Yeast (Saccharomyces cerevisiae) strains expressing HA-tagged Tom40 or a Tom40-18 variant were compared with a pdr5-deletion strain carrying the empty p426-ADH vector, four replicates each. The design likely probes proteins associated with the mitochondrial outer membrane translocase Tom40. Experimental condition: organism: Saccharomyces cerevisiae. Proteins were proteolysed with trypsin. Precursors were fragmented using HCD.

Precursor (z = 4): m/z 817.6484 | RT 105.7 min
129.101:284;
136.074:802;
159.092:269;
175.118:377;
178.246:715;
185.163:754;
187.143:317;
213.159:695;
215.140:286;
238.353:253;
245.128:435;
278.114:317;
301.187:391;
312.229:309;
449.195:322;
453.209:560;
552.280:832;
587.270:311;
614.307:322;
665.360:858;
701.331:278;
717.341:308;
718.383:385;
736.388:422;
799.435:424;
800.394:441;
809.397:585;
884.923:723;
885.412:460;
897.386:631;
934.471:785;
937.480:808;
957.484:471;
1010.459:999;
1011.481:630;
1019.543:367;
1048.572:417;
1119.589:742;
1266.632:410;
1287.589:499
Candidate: HAPM[+15.9949]ISDEIYNIVMENKDTLNSAIVYDR
Certainty: 90%
Monoisotopic mass: 3266.5588 Da
Precursor error: +1.8 ppm
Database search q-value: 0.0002
Residues the ladder does not order: H1-E8, M14-K17, D18-L20, N21-S22, Y26-D27
Peak labels:
136.074  imm. Y
175.118  y1+
185.163  internal IV-CO
187.143  internal TL-CO
213.159  internal IV
215.140  internal TL
278.114  internal YN
449.195  b8++
453.209  y3+
552.280  y4+
587.270  b10++
665.360  y5+
718.383  y6-H2O+
736.388  y6+
884.923  y15++
897.386  b8+
934.471  y16++
937.480  y8+
1010.459  b9+
1266.632  y11+
1287.589  b11+